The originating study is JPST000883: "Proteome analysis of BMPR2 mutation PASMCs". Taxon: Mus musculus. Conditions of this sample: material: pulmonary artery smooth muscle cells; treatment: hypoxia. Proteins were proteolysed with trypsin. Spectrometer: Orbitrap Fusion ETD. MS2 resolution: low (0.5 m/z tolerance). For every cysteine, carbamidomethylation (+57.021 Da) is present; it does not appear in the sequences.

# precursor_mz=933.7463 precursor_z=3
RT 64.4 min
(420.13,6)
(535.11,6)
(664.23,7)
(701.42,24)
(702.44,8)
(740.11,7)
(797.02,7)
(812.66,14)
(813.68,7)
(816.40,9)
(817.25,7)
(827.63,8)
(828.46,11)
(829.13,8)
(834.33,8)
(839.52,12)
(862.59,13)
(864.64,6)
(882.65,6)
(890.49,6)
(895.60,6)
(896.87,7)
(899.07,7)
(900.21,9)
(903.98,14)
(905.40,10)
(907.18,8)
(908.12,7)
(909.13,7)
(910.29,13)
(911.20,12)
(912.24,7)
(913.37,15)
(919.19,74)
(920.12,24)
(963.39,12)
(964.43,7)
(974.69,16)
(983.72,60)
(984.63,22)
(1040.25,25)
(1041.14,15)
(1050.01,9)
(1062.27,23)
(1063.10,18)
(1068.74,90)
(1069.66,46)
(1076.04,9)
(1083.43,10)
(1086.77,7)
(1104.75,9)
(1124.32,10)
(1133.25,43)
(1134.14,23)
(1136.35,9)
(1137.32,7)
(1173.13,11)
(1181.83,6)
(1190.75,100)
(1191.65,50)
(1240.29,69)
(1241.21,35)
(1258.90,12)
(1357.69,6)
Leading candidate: CCVDEGLEPTCFERTEDIGGLWR
Chance of being right: 0.90
Runners-up: none
Chemical formula: C117H179N33O41S3 | Theoretical neutral mass: 2798.2098 Da | Share of listed intensity explained: 50% | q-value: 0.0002 | Taxon: Mus musculus | Precursor neutral mass: 2798.217 Da | Order taken from the database: P9-C11, F12-E16, I18-R23
Marked peaks: 701.42 y6+, 816.40 y7+, 740.11 y12++, 919.19 y15++, 983.72 y16++, 1040.25 y17++, 1068.74 y18++, 1133.25 y19++, 1190.75 y20++, 1240.29 y21++, 420.13 b3+, 535.11 b4+, 664.23 b5+, 834.33 b7+, 963.39 b8+, 1050.01 b17++, 974.69 y16-H2O++, 702.44 y6+ 13C, 964.43 b8+ 13C